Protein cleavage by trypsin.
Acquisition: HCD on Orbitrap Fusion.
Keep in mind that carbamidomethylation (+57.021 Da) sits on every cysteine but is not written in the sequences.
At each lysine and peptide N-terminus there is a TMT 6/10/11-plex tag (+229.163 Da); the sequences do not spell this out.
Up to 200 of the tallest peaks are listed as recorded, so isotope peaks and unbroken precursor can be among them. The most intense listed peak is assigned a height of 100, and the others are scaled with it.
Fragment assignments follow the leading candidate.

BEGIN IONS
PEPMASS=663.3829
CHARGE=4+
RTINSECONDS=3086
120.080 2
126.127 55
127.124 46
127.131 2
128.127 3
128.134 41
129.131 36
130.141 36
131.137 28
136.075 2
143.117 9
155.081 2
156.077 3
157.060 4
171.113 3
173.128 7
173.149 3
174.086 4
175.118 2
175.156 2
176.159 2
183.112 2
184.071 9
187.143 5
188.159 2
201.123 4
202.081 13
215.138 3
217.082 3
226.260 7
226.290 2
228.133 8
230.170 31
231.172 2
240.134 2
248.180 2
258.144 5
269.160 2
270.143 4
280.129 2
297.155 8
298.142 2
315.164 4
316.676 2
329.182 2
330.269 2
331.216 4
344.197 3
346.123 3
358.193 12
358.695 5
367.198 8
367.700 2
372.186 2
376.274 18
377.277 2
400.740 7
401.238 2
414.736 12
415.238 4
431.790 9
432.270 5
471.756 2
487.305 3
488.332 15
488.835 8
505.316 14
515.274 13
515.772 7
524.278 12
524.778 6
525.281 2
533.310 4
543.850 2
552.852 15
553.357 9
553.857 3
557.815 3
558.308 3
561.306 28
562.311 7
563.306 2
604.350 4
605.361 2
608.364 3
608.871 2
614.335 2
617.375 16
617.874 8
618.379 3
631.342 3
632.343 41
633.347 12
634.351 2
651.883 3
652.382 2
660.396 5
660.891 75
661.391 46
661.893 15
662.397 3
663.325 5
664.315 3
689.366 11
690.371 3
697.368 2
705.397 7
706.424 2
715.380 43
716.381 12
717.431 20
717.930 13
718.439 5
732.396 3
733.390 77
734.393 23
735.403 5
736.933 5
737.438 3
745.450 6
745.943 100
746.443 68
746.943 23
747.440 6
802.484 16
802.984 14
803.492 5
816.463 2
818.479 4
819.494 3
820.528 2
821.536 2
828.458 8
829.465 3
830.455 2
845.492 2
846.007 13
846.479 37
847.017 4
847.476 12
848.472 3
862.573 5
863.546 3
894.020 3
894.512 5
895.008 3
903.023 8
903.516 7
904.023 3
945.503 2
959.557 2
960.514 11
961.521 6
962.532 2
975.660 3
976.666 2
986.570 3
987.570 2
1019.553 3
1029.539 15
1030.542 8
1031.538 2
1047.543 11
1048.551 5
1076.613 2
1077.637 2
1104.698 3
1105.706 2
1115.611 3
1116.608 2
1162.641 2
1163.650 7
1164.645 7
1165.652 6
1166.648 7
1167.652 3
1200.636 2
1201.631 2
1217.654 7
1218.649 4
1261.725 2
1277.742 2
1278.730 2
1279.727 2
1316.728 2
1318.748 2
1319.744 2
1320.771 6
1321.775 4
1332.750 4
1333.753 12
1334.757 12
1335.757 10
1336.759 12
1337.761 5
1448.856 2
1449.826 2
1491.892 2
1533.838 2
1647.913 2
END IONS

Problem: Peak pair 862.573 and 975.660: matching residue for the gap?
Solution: Gap 113.087: leucine or isoleucine (L/I), residue mass 113.084.

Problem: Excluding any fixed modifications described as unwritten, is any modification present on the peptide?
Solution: Nope.

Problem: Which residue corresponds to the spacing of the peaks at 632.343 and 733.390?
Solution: The interval measures 101.047 and matches threonine (T), residue mass 101.048.

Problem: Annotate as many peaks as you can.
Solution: y9++ at 745.943; b5 at 733.390; y7++ at 660.891; y9++ M+1 at 746.443; reporter at 126.127; reporter at 127.124; y7++ M+1 at 661.391; b5-H2O at 715.380; b4 at 632.343; reporter at 128.134; b6 at 846.479; reporter at 130.141; reporter at 129.131; intact tag at 230.170; b3 at 561.306; reporter at 131.137; y9++ M+2 at 746.943; b5 M+1 at 734.393; y8++ at 717.431; y1 at 376.274; y6++ at 617.375; y10++ at 802.484; b8-H2O at 1029.539; y4++ at 488.332; y5++ at 552.852; y7++ M+2 at 661.893; y2 at 505.316; y10++ M+1 at 802.984; y11++ at 846.007; y8++ M+1 at 717.930; internal-NS at 202.081; b4 M+1 at 633.347; b5-H2O M+1 at 716.381; b6 M+1 at 847.476; b8 at 1047.543; b7 at 960.514; y5++ M+1 at 553.357; internal-NS-H2O at 184.071; internal-LG-CO at 143.117; y3++ at 431.790; y4++ M+1 at 488.835; internal-LNS-H2O at 297.155; b8-H2O M+1 at 1030.542; y6++ M+1 at 617.874; internal-LN at 228.133; b6-H2O at 828.458; y12++ at 903.023; a5 at 705.397; b3 M+1 at 562.311; internal-SL-CO at 173.128; b10 at 1217.654; y7 at 1320.771; b7 M+1 at 961.521; y9++ M+3 at 747.440; b8 M+1 at 1048.551; internal-TL-CO at 187.143; y9-H2O++ at 736.933; internal-SLG at 258.144; y10++ M+2 at 803.492; y3 at 862.573; y12-NH3++ at 894.512; y8++ M+2 at 718.439; a6 at 818.479; a4 at 604.350; a3 at 533.310; internal-LNS at 315.164; b10 M+1 at 1218.649; internal-SL at 201.123; internal-NS-CO at 174.086; y7 M+1 at 1321.775; b1 at 331.216; y9-H2O++ M+1 at 737.438; y7++ M+3 at 662.397; b6-H2O M+1 at 829.465; y4 at 975.660; internal-SE at 217.082; y6-H2O++ at 608.364; y12-NH3++ M+1 at 895.008; internal-TL at 215.138; y12-H2O++ at 894.020; y6++ M+2 at 618.379; y5++ M+2 at 553.857; reporter at 128.127; y5 at 1104.698; a8 at 1019.553; y7-H2O++ at 651.883; internal-LG at 171.113; internal-SEE at 346.123; y2-H2O at 487.305; b10-NH3 at 1200.636; internal-NSLG at 372.186; intact tag M+1 at 231.172; y1 M+1 at 377.277; internal-SLG-H2O at 240.134; b4 M+2 at 634.351; y5-H2O++ at 543.850; y7-H2O++ M+1 at 652.382; b8-H2O M+2 at 1031.538; reporter at 127.131; b7 M+2 at 962.532; y4 M+1 at 976.666; internal-TLN at 329.182; b4-H2O at 614.335; internal-SL-H2O at 183.112; y6-H2O++ M+1 at 608.871; y5 M+1 at 1105.706; y13++ at 959.557; b10-NH3 M+1 at 1201.631

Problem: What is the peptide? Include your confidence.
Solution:
1. TTEATLNSLGISEELKEK (secure, 99%)

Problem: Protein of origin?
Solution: Tyrosine-protein kinase receptor UFO (AXL, P30530), residues 508 to 525.